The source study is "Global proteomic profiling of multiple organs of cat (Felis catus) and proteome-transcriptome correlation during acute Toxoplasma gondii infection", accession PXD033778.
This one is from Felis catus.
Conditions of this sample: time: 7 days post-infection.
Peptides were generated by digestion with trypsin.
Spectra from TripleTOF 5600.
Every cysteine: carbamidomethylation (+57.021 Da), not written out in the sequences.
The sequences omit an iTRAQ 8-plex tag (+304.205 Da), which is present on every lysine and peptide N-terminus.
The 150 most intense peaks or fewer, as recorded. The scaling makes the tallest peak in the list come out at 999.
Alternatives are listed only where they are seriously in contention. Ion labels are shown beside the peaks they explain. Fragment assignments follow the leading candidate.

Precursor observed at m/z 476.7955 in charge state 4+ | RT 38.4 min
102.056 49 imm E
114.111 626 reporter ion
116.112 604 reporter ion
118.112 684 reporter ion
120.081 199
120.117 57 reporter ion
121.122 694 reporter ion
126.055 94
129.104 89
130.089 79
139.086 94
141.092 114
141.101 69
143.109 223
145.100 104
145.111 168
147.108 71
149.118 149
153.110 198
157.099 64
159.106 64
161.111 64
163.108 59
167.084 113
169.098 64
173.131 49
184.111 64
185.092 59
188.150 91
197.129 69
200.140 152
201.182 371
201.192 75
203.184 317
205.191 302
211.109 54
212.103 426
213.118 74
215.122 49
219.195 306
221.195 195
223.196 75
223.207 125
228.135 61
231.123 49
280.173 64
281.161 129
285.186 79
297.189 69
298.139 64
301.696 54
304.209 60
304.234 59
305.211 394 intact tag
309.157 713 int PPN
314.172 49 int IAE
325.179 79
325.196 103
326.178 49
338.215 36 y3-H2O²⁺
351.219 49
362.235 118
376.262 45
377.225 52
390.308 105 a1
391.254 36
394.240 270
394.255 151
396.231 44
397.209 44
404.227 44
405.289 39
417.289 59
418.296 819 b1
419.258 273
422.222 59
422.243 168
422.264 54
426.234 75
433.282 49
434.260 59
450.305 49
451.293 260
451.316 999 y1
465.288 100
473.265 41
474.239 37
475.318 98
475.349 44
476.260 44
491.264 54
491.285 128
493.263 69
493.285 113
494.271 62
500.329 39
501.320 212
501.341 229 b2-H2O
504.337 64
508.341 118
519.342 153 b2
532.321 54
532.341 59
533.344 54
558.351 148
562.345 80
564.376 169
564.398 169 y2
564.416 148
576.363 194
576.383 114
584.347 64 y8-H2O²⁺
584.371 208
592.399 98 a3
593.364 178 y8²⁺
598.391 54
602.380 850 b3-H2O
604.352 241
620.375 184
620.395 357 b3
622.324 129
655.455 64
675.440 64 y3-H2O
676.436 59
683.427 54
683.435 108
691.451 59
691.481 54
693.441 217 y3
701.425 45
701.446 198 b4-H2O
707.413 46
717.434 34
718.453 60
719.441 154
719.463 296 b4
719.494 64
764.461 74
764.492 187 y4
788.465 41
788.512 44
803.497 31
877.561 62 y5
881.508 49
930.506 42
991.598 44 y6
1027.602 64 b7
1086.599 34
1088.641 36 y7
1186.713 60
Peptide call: LTTVPPNIAELK - almost certain
Mods: only the fixed ones
Theoretical neutral mass: 1903.1604 Da
Mass error: -3.9 ppm
Share of listed intensity explained: 43%
Backbone bonds with an ion: 11 of 11
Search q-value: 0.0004
Neutral mass: 1903.153 Da
Order not fixed by the main ion series: none